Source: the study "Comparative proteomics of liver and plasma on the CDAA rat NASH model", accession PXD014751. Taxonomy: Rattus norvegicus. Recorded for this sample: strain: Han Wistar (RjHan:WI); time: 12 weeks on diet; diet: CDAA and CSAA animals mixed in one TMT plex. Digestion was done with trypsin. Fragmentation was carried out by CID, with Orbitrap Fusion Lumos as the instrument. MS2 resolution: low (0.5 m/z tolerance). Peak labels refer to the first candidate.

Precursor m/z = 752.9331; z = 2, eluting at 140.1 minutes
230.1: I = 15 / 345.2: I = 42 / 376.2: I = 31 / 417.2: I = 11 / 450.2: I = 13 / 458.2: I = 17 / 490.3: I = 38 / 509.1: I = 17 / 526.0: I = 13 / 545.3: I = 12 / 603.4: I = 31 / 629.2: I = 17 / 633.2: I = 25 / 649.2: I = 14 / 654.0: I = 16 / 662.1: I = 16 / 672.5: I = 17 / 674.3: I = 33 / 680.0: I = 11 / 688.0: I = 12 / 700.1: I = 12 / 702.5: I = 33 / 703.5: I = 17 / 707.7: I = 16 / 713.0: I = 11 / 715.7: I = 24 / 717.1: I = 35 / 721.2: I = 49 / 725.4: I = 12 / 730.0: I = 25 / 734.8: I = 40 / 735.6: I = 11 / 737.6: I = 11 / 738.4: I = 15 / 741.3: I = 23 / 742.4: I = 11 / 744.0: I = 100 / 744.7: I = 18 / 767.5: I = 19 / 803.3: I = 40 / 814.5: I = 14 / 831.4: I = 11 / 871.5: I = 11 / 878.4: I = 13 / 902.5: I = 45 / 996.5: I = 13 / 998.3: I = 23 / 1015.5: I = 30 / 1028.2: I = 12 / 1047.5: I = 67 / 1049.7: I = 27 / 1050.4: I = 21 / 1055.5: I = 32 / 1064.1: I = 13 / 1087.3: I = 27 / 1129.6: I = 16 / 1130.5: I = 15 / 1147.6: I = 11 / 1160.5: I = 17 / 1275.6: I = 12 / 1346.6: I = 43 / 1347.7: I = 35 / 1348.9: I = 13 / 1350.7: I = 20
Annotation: y(1) +K(+229.16) (376.2), y(2) +N (490.3), y(3) +L (603.4), y(4) +V (702.5), y(5) +E (831.4), y(7) +SE (1047.5), y(8) +I (1160.5), b(1) +(+229.16)-D (345.2), b(2) +I (458.2), b(3) +S (545.3), b(4) +E (674.3), b(5) +E (803.3), b(6) +V (902.5), b(7) +L (1015.5), b(8) +N (1129.6), y(5)-NH3 (814.5), precursor-H2O++ (744.0), y(4) isotope (703.5)
Peptide candidates: {"(+229.16)-DISEEVLNK(+229.16)": "firm, 99%"}
PTMs: a TMT 6/10/11-plex tag on the N-terminus and a TMT 6/10/11-plex tag on K9 | Molecular formula: C60[13C]8H115N13[15N]2O22 | Matched intensity: 41% | Precursor neutral mass: 1503.852 Da | Order taken from the database: none